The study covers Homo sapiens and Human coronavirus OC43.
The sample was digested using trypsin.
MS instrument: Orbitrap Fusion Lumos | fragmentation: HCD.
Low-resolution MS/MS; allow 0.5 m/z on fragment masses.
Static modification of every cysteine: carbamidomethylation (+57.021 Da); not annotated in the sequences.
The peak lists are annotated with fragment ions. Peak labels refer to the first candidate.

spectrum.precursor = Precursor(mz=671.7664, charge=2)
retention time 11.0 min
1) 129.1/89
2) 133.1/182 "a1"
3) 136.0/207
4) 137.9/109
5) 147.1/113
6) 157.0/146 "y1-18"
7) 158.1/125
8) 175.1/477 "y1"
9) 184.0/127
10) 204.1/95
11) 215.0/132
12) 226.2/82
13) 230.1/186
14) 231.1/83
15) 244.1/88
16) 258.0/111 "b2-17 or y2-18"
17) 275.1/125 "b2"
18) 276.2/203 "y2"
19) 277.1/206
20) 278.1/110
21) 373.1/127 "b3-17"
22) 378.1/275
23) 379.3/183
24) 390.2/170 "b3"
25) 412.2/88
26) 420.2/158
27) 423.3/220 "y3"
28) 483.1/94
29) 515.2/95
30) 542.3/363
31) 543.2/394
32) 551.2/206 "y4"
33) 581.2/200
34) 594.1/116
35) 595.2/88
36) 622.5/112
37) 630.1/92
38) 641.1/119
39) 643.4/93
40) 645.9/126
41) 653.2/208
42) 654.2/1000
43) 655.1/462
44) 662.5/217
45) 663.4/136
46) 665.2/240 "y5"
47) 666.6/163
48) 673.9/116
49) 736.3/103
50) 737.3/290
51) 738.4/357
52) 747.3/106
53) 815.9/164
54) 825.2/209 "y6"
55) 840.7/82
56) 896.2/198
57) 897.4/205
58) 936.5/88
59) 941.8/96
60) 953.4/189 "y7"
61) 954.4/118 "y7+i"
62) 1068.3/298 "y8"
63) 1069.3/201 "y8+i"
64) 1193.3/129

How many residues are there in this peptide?
A total of 10 residues.

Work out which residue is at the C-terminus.
R = arginine.

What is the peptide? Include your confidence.
CNDQCNQFTR (99%)

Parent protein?
Coiled-coil domain-containing protein 66 (CCDC66, A2RUB6, Homo sapiens), residues 677 to 686.

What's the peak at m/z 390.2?
The ion observed at m/z 390.2 is b3. It represents the first 3 residues (CND), charge 1+.

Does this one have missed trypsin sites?
No site was missed.